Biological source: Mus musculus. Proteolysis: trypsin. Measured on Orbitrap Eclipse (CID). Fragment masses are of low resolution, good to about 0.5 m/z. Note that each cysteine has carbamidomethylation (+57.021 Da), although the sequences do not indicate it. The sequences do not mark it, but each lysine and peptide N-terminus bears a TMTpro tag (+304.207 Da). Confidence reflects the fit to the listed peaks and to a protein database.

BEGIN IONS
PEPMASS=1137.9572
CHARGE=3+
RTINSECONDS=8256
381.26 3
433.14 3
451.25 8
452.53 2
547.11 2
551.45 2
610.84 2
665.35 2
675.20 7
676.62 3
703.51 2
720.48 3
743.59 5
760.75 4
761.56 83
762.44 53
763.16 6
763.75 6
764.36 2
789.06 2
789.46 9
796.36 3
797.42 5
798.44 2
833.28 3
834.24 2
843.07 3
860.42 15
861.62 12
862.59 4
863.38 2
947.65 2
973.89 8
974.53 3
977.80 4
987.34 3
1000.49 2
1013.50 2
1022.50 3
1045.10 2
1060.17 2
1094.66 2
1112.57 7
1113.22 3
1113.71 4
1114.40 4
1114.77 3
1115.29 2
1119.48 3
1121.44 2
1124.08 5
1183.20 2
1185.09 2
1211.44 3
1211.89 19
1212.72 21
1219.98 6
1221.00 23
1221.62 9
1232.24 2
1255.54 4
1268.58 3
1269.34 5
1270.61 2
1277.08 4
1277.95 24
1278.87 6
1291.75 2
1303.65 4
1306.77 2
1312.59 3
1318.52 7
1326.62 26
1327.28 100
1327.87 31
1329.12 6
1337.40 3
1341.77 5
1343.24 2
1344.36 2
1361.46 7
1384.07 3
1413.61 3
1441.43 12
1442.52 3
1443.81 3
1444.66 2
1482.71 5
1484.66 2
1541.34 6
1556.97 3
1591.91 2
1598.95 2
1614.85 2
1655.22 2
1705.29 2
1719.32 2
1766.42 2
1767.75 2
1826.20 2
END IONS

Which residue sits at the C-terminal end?
It is lysine (K).

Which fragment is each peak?
- y1, 451.25
- y4, 761.56
- y4^2+, 381.26
- y5, 860.42
- y6, 973.89
- y11, 1556.97
- y12^2+, 843.07
- b4, 789.46
- b7, 1112.57
- b8, 1211.89
- b20^2+, 1326.62
- b7-H2O, 1094.66
- y4 iso1, 762.44

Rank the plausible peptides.
QLENPLIVQLCDQWDNPALVPNVK (prob. 99%)

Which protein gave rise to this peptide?
Structural maintenance of chromosomes flexible hinge domain-containing protein 1 (Smchd1, Q6P5D8), residues 1277 to 1300.

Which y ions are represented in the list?
y1, y4, y5, y6, y11 and y12.